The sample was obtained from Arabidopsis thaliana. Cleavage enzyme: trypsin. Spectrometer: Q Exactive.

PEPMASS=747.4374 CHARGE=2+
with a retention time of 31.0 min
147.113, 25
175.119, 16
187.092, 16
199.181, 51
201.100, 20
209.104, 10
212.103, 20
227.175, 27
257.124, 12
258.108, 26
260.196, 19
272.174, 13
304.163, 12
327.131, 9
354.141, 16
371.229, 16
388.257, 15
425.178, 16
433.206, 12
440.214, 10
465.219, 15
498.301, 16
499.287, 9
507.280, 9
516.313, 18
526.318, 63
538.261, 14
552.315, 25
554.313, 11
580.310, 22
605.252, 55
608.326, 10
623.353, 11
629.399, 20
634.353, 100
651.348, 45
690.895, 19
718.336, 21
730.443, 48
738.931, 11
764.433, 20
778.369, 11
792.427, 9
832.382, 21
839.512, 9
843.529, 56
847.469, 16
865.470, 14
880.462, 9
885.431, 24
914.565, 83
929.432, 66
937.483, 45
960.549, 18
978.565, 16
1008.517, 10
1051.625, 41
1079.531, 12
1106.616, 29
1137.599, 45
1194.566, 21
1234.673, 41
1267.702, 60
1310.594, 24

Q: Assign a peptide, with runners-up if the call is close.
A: LISEHALTLQQIK
Probability correct: 99%
Other candidates: none

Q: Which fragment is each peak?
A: 147.11 (y1); 199.18 (a2); 209.10 (int HA); 227.18 (b2); 257.12 (int QQ); 260.20 (y2); 354.14 (int SEH); 371.23 (y3-NH3); 388.26 (y3); 425.18 (int SEHA); 498.30 (y4-H2O); 499.29 (y4-NH3); 516.31 (y4); 526.32 (y9 2+); 552.32 (a5); 580.31 (b5); 623.35 (a6); 629.40 (y5); 634.35 (y11 2+); 651.35 (b6); 690.90 (y12 2+); 730.44 (y6); 738.93 (p-NH3 2+); 764.43 (b7); 843.53 (y7); 847.47 (b8-H2O); 865.47 (b8); 914.57 (y8); 960.55 (b9-H2O); 978.57 (b9); 1051.63 (y9); 1106.62 (b10); 1234.67 (b11); 1267.70 (y11)

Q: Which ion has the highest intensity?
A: What appears at m/z 634.353 is y11 2+, namely the last 11 residues (SEHALTLQQIK), charge 2+.

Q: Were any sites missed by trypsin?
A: The peptide contains none.

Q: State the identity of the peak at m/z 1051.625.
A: m/z 1051.625 is identified as y9, representing the last 9 residues (HALTLQQIK), charge 1+.